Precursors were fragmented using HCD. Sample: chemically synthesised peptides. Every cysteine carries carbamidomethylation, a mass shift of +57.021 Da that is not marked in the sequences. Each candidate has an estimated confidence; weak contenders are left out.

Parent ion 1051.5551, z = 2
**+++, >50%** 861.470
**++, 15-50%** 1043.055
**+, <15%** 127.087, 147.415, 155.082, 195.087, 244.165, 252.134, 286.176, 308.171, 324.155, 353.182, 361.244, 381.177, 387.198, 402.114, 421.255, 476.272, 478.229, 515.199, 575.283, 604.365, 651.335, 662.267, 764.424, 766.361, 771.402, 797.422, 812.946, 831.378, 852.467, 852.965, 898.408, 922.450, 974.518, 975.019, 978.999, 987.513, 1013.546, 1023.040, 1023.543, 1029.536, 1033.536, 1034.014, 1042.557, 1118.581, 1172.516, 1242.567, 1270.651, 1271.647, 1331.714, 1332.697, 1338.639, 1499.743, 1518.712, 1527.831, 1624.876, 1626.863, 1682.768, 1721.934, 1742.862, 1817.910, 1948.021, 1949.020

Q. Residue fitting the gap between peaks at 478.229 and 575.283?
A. Subtraction gives 97.054, which matches the residue mass of proline (P) (97.053).

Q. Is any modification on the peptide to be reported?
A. No, there is none to report.

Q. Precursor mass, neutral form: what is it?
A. It is 2101.096 Da, since (m/z − 1.00728) × 2 gives that value.

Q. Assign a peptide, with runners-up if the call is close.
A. GPPEPPPVQLELEDKDTLK
Posterior probability: 99%
Could also be: none found

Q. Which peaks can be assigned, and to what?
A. 361.244: y3; 476.272: y4; 604.365: y5; 1331.714: y11; 1527.831: y13; 764.424: y13 2+; 1624.876: y14; 812.946: y14 2+; 1721.934: y15; 861.470: y15 2+; 1948.021: y17; 974.518: y17 2+; 1023.040: y18 2+; 155.082: b2; 252.134: b3; 381.177: b4; 478.229: b5; 575.283: b6; 771.402: b8; 852.467: y15-H2O 2+; 852.965: y15-NH3 2+; 127.087: a2; 353.182: a4; 1042.557: parent-H2O 2+; 324.155: int(PPE); 975.019: y17 2+ iso1; 1023.543: y18 2+ iso1; 1043.055: parent-H2O 2+ iso1; 1949.020: y17 iso1

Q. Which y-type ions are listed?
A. y3, y4, y5, y11, y13, y14, y15, y17 and y18.

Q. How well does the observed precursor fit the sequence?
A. Computed m/z 1051.5544, giving +0.6 ppm error.

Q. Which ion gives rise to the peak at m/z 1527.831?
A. Assignment for m/z 1527.831: y13, i.e. the last 13 residues (PVQLELEDKDTLK), charge 1+.